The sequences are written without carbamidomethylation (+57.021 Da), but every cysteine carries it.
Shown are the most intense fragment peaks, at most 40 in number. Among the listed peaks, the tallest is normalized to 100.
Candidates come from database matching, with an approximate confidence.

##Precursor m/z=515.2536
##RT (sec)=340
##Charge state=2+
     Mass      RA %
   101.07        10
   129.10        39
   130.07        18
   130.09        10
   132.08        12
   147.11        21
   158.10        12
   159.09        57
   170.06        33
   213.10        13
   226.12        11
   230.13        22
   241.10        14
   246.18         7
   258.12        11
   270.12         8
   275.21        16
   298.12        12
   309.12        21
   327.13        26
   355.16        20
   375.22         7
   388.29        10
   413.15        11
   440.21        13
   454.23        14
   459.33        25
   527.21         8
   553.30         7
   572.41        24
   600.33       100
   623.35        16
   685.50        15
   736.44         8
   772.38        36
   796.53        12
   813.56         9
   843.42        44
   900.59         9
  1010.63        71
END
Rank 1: WAGDPQEVK
ID confidence: almost certain
Alternative assignments: -
Modifications: none; Chemical formula: C46H68N12O15; Monoisotopic mass: 1028.4927 Da; Matched intensity: 48%; Cleavages seen: 6 of 8; Observed mass: 1028.493 Da
What each peak is:
  101.07 imm. Q
  129.10 y1-H2O+
  130.09 y1-NH3+
  147.11 y1+
  159.09 imm. W
  230.13 a2+
  246.18 y2+
  258.12 b2+
  355.16 PQE internal
  375.22 y3+
  454.23 PQEV internal
  600.33 y5+
  772.38 y7+
  843.42 y8+
Further peaks fit a co-eluting peptide: QSQLLALKK, charge 2, m/z 514.83; its peaks: y2+ 275.21, y3+ 388.29, y4+ 459.33, y5+ 572.41, y6+ 685.50, y7+ 813.56, y8+ 900.59

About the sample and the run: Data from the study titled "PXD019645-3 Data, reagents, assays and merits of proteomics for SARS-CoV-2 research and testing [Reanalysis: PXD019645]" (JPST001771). The peptides come from proteins digested with trypsin. Instrument of acquisition: Orbitrap Fusion Lumos.